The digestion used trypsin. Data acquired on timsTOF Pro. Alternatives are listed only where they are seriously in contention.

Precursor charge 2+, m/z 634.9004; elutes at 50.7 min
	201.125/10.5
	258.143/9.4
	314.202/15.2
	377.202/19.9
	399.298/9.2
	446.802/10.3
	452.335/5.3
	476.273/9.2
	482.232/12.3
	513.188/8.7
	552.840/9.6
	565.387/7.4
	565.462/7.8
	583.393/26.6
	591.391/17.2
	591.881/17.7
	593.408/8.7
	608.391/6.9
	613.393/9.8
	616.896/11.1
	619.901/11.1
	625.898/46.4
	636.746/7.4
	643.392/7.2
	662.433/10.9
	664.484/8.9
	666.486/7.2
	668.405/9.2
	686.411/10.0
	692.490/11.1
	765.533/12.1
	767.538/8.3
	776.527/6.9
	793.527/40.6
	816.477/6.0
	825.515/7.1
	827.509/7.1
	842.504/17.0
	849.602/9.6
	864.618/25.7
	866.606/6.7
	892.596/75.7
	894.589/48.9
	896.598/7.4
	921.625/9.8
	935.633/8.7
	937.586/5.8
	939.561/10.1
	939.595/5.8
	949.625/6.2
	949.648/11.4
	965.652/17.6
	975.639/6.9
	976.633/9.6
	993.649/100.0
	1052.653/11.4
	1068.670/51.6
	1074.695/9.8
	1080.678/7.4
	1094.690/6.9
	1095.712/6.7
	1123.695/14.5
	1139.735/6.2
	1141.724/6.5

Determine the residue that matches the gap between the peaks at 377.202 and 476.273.
Delta = 99.071; match: valine (V) (residue mass 99.068).

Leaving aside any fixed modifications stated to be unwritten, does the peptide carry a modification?
No, none to report.

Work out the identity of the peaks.
201.125	b2+
258.143	y2-H2O+
314.202	b3+
377.202	y3+
446.802	b8++
476.273	y4+
552.840	b10-H2O++
565.387	b5-H2O+
583.393	b5+
591.391	y10++
625.898	prec-H2O++
662.433	b6-H2O+
668.405	y6-H2O+
686.411	y6+
765.533	a7+
793.527	b7+
842.504	y7+
892.596	b8+
937.586	y8-H2O+
965.652	a9+
975.639	b9-H2O+
976.633	b9-NH3+
993.649	b9+
1068.670	y9+

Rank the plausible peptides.
  SIIIRPIVTEK (almost certain, 99%)

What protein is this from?
Large ribosomal subunit protein uL23 (rplW, A0A1J7BX85), residues 2 to 12.

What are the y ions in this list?
y3, y4, y6, y7, y9 and y10.